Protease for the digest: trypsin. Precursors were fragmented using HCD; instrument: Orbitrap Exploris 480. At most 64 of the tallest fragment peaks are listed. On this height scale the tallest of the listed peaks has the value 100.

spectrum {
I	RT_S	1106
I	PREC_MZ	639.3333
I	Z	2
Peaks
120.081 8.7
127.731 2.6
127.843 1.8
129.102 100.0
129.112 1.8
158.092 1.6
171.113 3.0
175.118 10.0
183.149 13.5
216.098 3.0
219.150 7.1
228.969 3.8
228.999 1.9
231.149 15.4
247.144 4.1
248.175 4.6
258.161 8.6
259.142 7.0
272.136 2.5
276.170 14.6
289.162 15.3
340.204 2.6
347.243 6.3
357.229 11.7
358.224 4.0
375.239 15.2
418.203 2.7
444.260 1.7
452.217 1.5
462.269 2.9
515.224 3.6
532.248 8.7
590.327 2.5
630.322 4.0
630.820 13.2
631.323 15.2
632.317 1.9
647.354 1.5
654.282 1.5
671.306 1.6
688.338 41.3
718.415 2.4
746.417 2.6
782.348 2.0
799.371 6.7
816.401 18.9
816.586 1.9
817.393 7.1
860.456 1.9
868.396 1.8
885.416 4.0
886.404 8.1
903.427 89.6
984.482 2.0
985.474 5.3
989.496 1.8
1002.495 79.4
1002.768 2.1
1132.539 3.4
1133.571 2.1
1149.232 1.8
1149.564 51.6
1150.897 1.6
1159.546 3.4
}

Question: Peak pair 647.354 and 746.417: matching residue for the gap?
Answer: A residue mass of 99.068, that of valine (V), matches the observed gap of 99.063.

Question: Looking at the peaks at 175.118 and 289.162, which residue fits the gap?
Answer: With a residue mass of 114.043, asparagine (N) matches the gap of 114.044.

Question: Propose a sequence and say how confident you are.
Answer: KFVSQGVNENR
Match confidence: 0.99
Next best: n/a

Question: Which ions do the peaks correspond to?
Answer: 120.08: Imm-F, 129.11: Imm-R, 158.09: y1-NH3, 175.12: y1, 216.10: SQ internal, 219.15: FV-CO internal, 247.14: FV internal, 248.18: a2, 258.16: b2-H2O, 259.14: b2-NH3, 272.14: y2-NH3, 276.17: b2, 289.16: y2, 347.24: a3, 357.23: b3-H2O, 375.24: b3, 418.20: y3, 444.26: b4-H2O, 452.22: y8++, 462.27: b4, 515.22: y4-NH3, 532.25: y4, 590.33: b5, 630.32: precursor-H2O++, 630.82: precursor-NH3++, 631.32: y5, 647.35: b6, 671.31: y6-NH3, 688.34: y6, 746.42: b7, 799.37: y7-NH3, 816.40: y7, 860.46: b8, 885.42: y8-H2O, 886.40: y8-NH3, 903.43: y8, 984.48: y9-H2O, 985.47: y9-NH3, 989.50: b9, 1002.50: y9, 1132.54: y10-NH3, 1149.56: y10

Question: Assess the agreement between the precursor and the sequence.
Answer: The m/z calculates to 639.3335, so the error is -0.3 ppm.

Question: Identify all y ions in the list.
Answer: y1, y2, y3, y4, y5, y6, y7, y8, y9 and y10.